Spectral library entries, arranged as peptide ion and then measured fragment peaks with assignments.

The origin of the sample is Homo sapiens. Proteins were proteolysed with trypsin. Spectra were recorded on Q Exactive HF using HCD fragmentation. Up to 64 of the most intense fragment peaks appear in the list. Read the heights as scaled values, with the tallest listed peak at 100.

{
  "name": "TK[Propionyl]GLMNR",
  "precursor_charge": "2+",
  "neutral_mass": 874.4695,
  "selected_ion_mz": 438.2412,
  "mz_values": [70.066,72.082,74.061,84.045,84.082,86.097,88.040,104.054,110.072,112.088,120.081,122.082,126.092,129.102,140.095,140.107,154.087,157.097,157.134,158.093,167.120,173.108,173.129,175.120,185.165,197.129,213.123,215.139,241.155,242.151,251.139,262.151,270.218,272.138,272.171,276.167,286.178,291.135,303.235,313.178,333.190,335.209,343.202,387.719,420.203,434.201,460.291,475.261,498.665,508.304,518.314,529.247,533.290,577.272,581.269,590.309,631.401,633.336,638.290,660.385,687.416,743.444,771.545,774.434],
  "intensity_values": [12.26,10.95,17.66,2.60,42.21,19.70,4.56,14.47,4.54,4.41,18.37,4.02,4.22,2.88,4.44,100.00,3.50,4.25,8.75,3.81,2.78,6.48,2.74,18.18,3.02,3.61,3.64,5.64,2.85,4.22,5.03,12.48,13.20,3.94,3.02,4.68,6.76,2.50,12.82,2.91,6.00,4.01,4.09,7.10,5.73,2.88,4.52,4.51,2.38,3.20,5.94,4.09,7.39,16.14,2.82,67.09,5.11,2.91,3.14,3.63,3.53,4.75,2.42,3.16],
  "label": ["","","a1","","","L/I immonium","","M immonium","","R-NH3 immonium","","","","","","","","","","y1-NH3","","","","y1","","","","","","","","","","y2-NH3","","","b2","","","","","","b3","y6++","y3","","","","","","","","y4","","","y5","","","","","","","","y6"]
}
Est. probability: 90%

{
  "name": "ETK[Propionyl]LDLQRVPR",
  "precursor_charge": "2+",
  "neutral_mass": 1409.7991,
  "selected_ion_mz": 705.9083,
  "mz_values": [112.087,120.081,129.102,140.095,140.107,145.061,157.134,175.119,176.467,176.487,176.592,244.165,255.145,256.165,272.172,286.177,296.161,297.120,299.171,303.246,353.183,368.121,371.242,379.198,384.746,397.208,415.220,427.243,442.258,466.303,493.254,510.306,550.358,590.865,625.319,638.372,641.386,683.895,685.725,687.897,691.395,691.731,696.902,724.474,726.844,746.838,751.465,755.352,768.485,780.497,800.951,801.449,828.885,836.970,866.483,885.908,914.416,979.568,984.518,1040.573,1111.622,1139.610,1236.707,1254.701],
  "intensity_values": [6.37,6.45,4.57,3.85,83.50,6.36,8.87,27.04,6.54,5.65,4.02,4.53,20.37,5.93,55.80,4.10,5.76,4.01,3.84,13.44,8.62,6.18,11.26,12.57,69.47,23.81,9.68,3.84,4.13,4.19,8.45,7.19,4.79,6.78,8.76,6.55,31.97,7.58,5.11,4.81,6.94,4.96,100.00,6.95,10.48,3.99,8.00,44.60,9.92,7.45,5.63,7.83,18.78,8.47,22.68,6.89,8.17,18.02,7.65,7.42,7.11,21.16,4.24,6.91],
  "label": ["R-NH3 immonium","","","","","","","y1","","","","","y2-NH3","","y2","internal TK[Propionyl]","","","","","","","y3","","y6++","b3-H2O","b3","","y7++","","","","","y9++","b5-H2O","y5-NH3","y10++","","","","","","p-H2O++","","","","y6-NH3","","y6","","","","","","y7-NH3","","","y8-NH3","","b8","","","b10",""]
}
Est. probability: 90%

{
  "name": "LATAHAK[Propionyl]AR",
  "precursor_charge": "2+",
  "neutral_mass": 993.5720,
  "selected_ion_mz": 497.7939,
  "mz_values": [70.066,70.928,74.061,84.081,86.097,110.072,112.087,140.107,145.097,157.134,158.093,173.092,175.119,181.109,185.129,193.097,206.129,209.103,221.092,226.120,241.155,242.151,246.157,255.146,268.166,286.176,292.142,303.248,310.151,311.209,319.691,337.692,339.203,353.196,355.209,357.213,381.190,383.724,386.313,396.213,396.727,405.733,410.728,430.278,432.245,441.252,448.270,466.275,474.748,476.266,480.278,488.273,488.789,494.274,501.315,513.281,565.312,636.347,638.374,709.411,722.389,728.405,810.458,881.499],
  "intensity_values": [9.16,2.98,6.74,3.66,58.00,22.91,7.21,5.01,5.98,41.11,2.90,7.79,22.47,2.93,47.38,13.75,2.95,9.80,21.57,4.72,3.23,2.91,8.07,9.07,19.56,23.69,3.37,8.29,6.95,4.14,100.00,4.75,9.10,3.45,34.60,3.00,4.83,2.75,3.54,6.22,22.72,65.76,2.90,22.38,15.92,55.84,2.79,9.26,49.96,4.72,3.77,5.24,24.15,7.10,79.75,3.60,5.12,3.69,82.51,42.49,4.40,28.03,47.34,12.44],
  "label": ["","","T immonium","","L/I immonium","H immonium","R-NH3 immonium","","internal AT-CO","a2","y1-NH3","internal AT","y1","internal AH-CO","b2","","","internal AH","","","","","y2","","b3-H2O","b3","internal TAH-H2O","","internal TAH","","y5++","","b4-H2O","","y6++","b4","internal ATAH","","","","y7-H2O++","y7++","","y3","y8-H2O++","y8++","","a5","","b5-H2O","","","p-H2O++","b5","y4","","b6","","y5","y6","","","y7","y8"]
}
Est. probability: 90%